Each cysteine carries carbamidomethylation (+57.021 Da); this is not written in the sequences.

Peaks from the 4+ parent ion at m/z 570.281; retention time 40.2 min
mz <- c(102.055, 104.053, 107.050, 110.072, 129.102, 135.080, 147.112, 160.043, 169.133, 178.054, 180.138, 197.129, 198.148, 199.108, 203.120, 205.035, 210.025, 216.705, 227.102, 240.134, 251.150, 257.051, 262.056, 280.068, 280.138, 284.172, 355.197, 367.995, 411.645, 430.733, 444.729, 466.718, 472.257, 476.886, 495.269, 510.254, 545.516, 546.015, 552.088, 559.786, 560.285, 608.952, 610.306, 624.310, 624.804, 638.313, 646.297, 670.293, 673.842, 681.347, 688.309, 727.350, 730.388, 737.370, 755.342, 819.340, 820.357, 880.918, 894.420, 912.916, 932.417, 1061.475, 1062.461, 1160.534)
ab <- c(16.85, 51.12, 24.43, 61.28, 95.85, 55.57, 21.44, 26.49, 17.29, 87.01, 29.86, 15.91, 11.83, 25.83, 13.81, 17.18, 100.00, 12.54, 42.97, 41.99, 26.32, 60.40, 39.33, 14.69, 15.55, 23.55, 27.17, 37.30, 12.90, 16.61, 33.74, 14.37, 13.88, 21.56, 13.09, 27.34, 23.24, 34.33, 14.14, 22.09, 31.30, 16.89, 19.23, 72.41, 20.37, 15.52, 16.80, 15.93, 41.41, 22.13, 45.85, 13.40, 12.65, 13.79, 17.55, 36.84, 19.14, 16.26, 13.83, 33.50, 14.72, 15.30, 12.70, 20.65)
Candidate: VPEKPADLHMVEIMEM(+15.99)QHK
Probability: 0.98
Modifications: oxidation on M16; Chemical formula: C98H160N26O30S3; Explained intensity: 46%; Bonds covered: 14 of 18; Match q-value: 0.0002
Ions assigned: y1 (147.112); y2 (284.172); y4++ (280.138); y5 (688.309); y6 (819.340); y7 (932.417); y7++ (466.718); y8 (1061.475); y9 (1160.534); y10++ (646.297); y11+++ (476.886); y15++ (912.916); y15+++ (608.952); y18++++ (545.516); b2 (197.129); b7 (737.370); b10++ (559.786); b12++ (673.842); b13++ (730.388); y1-H2O (129.102); y4-CH4SO (495.269); y5-CH4SO (624.310); y5-H2O (670.293); y13-NH3++ (820.357); a2 (169.133); internal PEK (355.197); internal PEKPAD (638.313); Imm-E (102.055); Imm-M (104.053); Imm-H (110.072)

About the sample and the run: Protease used: trypsin. The peptide ions were fragmented by HCD; the mass spectrometer was Q Exactive.